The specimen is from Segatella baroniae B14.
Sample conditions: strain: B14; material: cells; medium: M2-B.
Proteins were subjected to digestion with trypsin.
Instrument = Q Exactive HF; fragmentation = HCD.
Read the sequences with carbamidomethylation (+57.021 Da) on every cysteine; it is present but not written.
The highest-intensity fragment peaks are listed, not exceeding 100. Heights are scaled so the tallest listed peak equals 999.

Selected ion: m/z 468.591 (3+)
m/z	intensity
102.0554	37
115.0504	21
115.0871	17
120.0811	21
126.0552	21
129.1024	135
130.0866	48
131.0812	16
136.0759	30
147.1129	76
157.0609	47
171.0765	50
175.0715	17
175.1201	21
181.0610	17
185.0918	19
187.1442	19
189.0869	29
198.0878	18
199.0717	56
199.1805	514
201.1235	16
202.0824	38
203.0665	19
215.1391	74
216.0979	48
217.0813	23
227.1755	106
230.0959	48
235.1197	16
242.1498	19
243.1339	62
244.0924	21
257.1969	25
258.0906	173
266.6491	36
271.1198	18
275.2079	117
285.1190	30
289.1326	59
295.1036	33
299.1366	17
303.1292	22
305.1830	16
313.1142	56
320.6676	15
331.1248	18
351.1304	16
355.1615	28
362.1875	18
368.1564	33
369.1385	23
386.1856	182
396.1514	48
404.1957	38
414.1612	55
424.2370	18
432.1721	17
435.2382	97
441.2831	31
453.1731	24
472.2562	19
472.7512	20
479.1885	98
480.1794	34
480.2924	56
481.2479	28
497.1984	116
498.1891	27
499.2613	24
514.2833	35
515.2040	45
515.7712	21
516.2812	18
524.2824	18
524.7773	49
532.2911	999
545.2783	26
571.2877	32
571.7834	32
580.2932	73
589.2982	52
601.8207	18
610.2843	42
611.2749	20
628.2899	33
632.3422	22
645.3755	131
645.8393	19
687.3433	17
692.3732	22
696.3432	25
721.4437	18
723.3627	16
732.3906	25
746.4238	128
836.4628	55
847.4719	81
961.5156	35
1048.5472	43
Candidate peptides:
1. LIESNTTIPCKK - 0.99
Theoretical neutral mass: 1402.7490 Da | Matched intensity: 70% | Backbone bonds with an ion: 11 of 11 | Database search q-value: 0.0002 | Source protein: Chaperone protein DnaK (dnaK, D8DYF6) | Residues the ladder does not order: none
Annotation: 147.1129: y1, 275.2079: y2, 435.2382: y3, 532.2911: y4, 266.6491: y4^2+, 645.3755: y5, 746.4238: y6, 847.4719: y7, 424.2370: y7^2+, 961.5156: y8, 1048.5472: y9, 524.7773: y9^2+, 589.2982: y10^2+, 645.8393: y11^2+, 227.1755: b2, 129.1024: y1-H2O, 130.0866: y1-NH3, 257.1969: y2-H2O, 514.2833: y4-H2O, 472.2562: y8-H2O^2+, 472.7512: y8-NH3^2+, 515.7712: y9-H2O^2+, 580.2932: y10-H2O^2+, 199.1805: a2, 187.1442: internal-TI-CO, 189.0869: internal-ES-CO, 198.0878: internal-NT-H2O, 199.0717: internal-ES-H2O, 202.0824: internal-SN, 215.1391: internal-TI, 216.0979: internal-NT, 217.0813: internal-ES, 230.0959: internal-PC-CO, 243.1339: internal-IE, 258.0906: internal-PC, 285.1190: internal-SNT-H2O, 289.1326: internal-CK, 303.1292: internal-SNT, 313.1142: internal-ESN-H2O, 331.1248: internal-ESN, 386.1856: internal-PCK, 432.1721: internal-ESNT, 102.0554: imm(E)